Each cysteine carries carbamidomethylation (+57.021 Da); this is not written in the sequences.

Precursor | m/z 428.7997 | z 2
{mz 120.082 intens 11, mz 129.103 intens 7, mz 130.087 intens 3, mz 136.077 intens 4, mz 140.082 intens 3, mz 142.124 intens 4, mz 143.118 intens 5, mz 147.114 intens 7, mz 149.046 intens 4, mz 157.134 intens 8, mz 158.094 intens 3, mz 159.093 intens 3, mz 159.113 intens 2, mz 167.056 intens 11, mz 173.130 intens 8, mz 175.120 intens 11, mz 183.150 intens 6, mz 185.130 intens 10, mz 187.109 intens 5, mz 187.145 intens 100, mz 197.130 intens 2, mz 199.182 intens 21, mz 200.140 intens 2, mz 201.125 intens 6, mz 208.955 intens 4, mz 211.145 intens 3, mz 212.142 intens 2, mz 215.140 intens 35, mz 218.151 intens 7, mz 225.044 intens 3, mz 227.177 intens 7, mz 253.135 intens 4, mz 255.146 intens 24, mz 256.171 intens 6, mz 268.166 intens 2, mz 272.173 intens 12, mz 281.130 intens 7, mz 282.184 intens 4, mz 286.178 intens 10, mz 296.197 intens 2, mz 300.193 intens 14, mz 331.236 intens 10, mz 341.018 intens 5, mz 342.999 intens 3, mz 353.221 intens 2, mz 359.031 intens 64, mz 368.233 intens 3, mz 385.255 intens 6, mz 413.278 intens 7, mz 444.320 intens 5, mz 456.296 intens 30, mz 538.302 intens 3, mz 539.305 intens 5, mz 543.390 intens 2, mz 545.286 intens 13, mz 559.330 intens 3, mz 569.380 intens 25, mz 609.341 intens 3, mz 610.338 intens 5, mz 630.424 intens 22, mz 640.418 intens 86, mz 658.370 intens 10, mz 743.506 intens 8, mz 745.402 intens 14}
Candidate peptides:
1. ILSVILAK (prob. 90%)
Modified residues: none | Chemical formula: C41H77N9O10 | Intensity explained: 16% | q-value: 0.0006 | Order not fixed by the main ion series: none
Identified fragments: 630.424 (y6), 199.182 (a2), 331.236 (y3), 743.506 (y7), 218.151 (y2), 147.114 (y1), 129.103 (y1-H2O), 227.177 (b2), 413.278 (b4), 201.125 (y2-NH3), 444.320 (y4), 130.087 (y1-NH3), 200.140 (y2-H2O), 543.390 (y5), 296.197 (b3-H2O)

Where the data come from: The sample is from Arabidopsis thaliana. Experimental condition: strain: Col-0; genotype: wild type; material: seedlings (cotyledons); treatment: lincomycin; time: 6 days after sowing; extract: soluble protein fraction. Enzymatic digestion was performed using trypsin. The peptides were measured on Q Exactive.